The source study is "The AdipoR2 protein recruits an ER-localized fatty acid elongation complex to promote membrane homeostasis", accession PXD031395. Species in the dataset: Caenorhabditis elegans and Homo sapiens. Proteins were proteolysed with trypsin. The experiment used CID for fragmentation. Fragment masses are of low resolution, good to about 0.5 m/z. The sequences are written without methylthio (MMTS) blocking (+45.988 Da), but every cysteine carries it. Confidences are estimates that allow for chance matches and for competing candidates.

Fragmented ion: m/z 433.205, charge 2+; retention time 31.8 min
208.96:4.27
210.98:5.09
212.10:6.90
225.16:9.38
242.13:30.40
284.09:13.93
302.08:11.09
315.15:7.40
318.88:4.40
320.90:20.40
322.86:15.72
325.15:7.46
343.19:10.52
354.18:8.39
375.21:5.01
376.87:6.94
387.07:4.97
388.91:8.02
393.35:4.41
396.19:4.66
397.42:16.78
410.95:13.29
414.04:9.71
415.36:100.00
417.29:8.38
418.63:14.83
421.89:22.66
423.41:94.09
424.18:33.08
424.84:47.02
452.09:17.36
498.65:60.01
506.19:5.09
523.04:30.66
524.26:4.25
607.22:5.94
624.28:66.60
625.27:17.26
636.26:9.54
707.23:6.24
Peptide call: ASALACQR (99%)
Mods: only the fixed ones
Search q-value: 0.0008
Fragment assignments: 452.09 is y3 +CQR, 523.04 is y4 +A, 636.26 is y5 +L, 707.23 is y6 +A, 354.18 is y6²⁺, 343.19 is b4, 414.04 is b5 +A, 506.19 is y4-NH3, 212.10 is b3-H2O, 325.15 is b4-H2O, 396.19 is b5-H2O, 315.15 is a4